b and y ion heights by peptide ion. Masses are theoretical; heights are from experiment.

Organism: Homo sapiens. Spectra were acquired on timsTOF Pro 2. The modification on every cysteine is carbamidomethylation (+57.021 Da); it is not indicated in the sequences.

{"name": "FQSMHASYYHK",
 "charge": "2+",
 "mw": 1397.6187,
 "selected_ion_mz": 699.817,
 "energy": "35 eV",
 "mass_to_charge": [363.166,610.298,702.303,768.367,905.426,1115.462],
 "h": [999,862,411,764,627,450],
 "label": ["b3","y4","b6","y6","y7","b9"]}

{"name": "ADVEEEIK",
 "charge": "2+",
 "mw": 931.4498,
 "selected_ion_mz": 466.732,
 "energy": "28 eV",
 "mass_to_charge": [260.197,389.239,415.182,518.282,544.225,647.325,673.268,746.393,861.420],
 "h": [633,124,272,254,65,999,71,396,266],
 "label": ["y2","y3","b4","y4","b5","y5","b6","y6","y7"]}

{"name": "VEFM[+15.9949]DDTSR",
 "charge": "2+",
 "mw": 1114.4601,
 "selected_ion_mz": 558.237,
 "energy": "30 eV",
 "mass_to_charge": [262.151,363.199,376.187,478.226,593.253,740.288,887.356,1016.399],
 "h": [137,220,153,163,999,83,70,73],
 "label": ["y2","y3","b3","y4","y5","y6","y7","y8"]}

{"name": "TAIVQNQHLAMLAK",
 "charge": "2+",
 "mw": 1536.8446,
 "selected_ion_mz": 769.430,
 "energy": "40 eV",
 "mass_to_charge": [286.176,331.234,385.245,462.274,513.303,533.312,627.346,646.396,783.455,892.464,911.513,1005.548,1025.556,1076.585,1153.615,1252.683,1391.746],
 "h": [827,765,687,453,937,734,375,359,921,609,375,390,999,515,328,328,343],
 "label": ["b3","y3","b4","y4","b5","y5","b6","y6","y7","b8","y8","b9","y9","b10","y10","y11","b13"]}

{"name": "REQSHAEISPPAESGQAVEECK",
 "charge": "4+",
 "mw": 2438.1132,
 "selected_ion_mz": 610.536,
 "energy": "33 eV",
 "mass_to_charge": [307.143,332.652,355.172,414.210,436.186,476.236,519.752,565.229,568.278,638.300,652.323,664.297,709.338,735.334,760.360,852.900,920.414,1038.496],
 "h": [373,505,999,132,110,702,746,252,417,768,143,274,439,110,593,604,121,121],
 "label": ["y2","y5^2+","b6^2+","b3","y3","b8^2+","b9^2+","y4","b10^2+","b5","b12^2+","y5","b6","y6","b14^2+","b16^2+","y8","b9"]}

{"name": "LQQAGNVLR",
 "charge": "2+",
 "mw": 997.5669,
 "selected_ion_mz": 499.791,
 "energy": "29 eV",
 "mass_to_charge": [370.208,387.271,501.314,558.336,629.373,757.432,885.490],
 "h": [662,601,122,479,999,459,214],
 "label": ["b3","y3","y4","y5","y6","y7","y8"]}

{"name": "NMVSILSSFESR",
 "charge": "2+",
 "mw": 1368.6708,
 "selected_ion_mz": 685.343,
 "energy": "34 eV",
 "mass_to_charge": [246.091,262.151,345.159,391.194,432.191,538.262,545.275,625.294,658.359,712.326,825.410,938.494,1025.526,1124.595],
 "h": [676,293,434,373,555,999,293,484,545,969,686,222,706,101],
 "label": ["b2","y2","b3","y3","b4","y4","b5","y5","b6","y6","y7","y8","y9","y10"]}

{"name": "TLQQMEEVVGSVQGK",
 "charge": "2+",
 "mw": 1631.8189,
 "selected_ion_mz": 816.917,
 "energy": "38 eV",
 "mass_to_charge": [332.193,343.198,431.261,471.256,518.293,575.315,602.297,674.383,731.339,773.452,860.382,902.494,959.450,1031.537,1115.540,1162.577,1290.636],
 "h": [251,525,374,489,79,999,395,826,187,834,323,453,496,180,345,165,72],
 "label": ["y3","b3","y4","b4","y5","y6","b5","y7","b6","y8","b7","y9","b8","y10","b10","y11","y12"]}

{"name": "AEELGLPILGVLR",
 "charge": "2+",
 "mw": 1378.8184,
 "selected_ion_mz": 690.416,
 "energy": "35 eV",
 "mass_to_charge": [330.130,444.293,500.235,557.377,613.319,670.461,710.372,767.514,880.598,936.540,937.619,1050.703,1179.746],
 "h": [257,180,208,215,250,305,83,999,69,173,298,409,229],
 "label": ["b3","y4","b5","y5","b6","y6","b7","y7","y8","b9","y9","y10","y11"]}

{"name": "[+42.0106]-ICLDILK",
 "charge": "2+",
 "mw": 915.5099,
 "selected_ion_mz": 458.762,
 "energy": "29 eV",
 "mass_to_charge": [260.197,316.133,373.281,429.217,488.308,544.244,601.392,657.328],
 "h": [406,281,648,320,593,320,999,78],
 "label": ["y2","b2","y3","b3","y4","b4","y5","b5"]}

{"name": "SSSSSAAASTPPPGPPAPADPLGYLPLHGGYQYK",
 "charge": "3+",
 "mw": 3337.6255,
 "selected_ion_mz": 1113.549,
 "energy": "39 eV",
 "mass_to_charge": [507.205,531.772,578.242,649.279,698.356,803.425,837.358,934.411,944.983,1029.028,1062.537,1154.592,1251.644,1302.168],
 "h": [450,940,196,999,411,901,235,196,235,196,509,901,470,450],
 "label": ["b6","y9^2+","b7","b8","y12^2+","y14^2+","b10","b11","y17^2+","y19^2+","y9","y22^2+","y24^2+","y25^2+"]}

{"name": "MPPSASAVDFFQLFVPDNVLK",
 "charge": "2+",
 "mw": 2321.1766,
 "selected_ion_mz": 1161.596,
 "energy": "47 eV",
 "mass_to_charge": [571.254,588.335,685.388,741.360,784.456],
 "h": [833,699,999,333,333],
 "label": ["b6","y5","y6","b8","y7"]}